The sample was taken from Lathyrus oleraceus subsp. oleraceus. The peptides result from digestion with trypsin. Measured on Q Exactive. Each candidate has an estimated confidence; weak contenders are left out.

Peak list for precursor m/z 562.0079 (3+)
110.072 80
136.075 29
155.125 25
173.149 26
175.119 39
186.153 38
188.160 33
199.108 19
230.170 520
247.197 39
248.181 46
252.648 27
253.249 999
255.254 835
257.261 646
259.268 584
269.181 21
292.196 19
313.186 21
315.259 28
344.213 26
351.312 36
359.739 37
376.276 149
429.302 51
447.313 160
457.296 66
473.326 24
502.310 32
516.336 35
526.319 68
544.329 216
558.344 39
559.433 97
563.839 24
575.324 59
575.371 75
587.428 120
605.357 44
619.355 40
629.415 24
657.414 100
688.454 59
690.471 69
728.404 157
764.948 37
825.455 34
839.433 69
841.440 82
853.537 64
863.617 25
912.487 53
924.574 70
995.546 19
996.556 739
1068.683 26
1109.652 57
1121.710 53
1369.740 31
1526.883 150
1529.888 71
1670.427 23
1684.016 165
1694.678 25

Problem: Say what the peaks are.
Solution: 376.276 y1 | 447.313 y2 | 575.371 y3 | 688.454 y4 | 587.428 b1 | 359.739 b2++ | 996.556 b4 | 1109.652 b5 | 619.355 b6++ | 429.302 y2-H2O | 558.344 y3-NH3 | 559.433 a1 | 690.471 a2 | 853.537 a3 | 1684.016 precursor | 313.186 IQA internal | 136.075 immonium Y | 230.170 whole tag

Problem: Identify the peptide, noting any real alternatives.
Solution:
  [+229.1629]-K[+229.1629]MYDIQAK[+229.1629] [confident]

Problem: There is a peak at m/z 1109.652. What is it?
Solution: The signal at m/z 1109.652 is annotated b5: the first 5 residues (KMYDI), charge 1+.

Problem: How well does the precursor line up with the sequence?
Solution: A theoretical m/z of 562.0072 puts the error at +1.2 ppm.

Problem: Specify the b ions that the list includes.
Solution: b1, b2, b4, b5 and b6.

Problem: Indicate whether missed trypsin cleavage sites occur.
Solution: Missed after K1; count 1.